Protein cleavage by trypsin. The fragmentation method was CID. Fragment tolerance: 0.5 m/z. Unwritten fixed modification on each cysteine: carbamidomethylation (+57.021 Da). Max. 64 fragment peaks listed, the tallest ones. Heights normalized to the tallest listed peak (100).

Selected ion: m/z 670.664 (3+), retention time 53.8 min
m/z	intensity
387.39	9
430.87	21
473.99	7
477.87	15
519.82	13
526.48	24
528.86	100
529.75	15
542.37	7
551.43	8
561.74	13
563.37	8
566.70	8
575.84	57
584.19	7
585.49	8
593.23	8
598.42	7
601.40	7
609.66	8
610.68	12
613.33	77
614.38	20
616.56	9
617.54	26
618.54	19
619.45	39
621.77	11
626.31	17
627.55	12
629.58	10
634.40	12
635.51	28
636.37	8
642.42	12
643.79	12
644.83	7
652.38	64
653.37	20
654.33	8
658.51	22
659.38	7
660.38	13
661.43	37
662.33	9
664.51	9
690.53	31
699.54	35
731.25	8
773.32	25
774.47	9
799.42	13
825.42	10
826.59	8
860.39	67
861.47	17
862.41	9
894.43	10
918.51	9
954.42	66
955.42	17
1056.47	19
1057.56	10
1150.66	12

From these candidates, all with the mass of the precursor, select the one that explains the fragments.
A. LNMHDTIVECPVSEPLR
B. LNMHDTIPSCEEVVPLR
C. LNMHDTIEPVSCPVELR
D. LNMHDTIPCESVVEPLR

C, LNMHDTIEPVSCPVELR. Totals of matched b and y ions: 6 for A, 6 for B, 18 for C and 8 for D.

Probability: 99%
Peaks accounted for:
mz,ion
613.33,y5
773.32,y6
387.39,y6(2+)
860.39,y7
430.87,y7(2+)
1056.47,y9
528.86,y9(2+)
825.42,b7
954.42,b8
477.87,b8(2+)
526.48,b9(2+)
1150.66,b10
575.84,b10(2+)
619.45,b11(2+)
699.54,b12(2+)
918.51,b16(2+)
584.19,y10-18(2+)
566.70,b10-18(2+)
593.23,y10(2+) or b5-18
614.38,y5 iso1
774.47,y6 iso1
861.47,y7 iso1
955.42,b8 iso1
1057.56,y9 iso1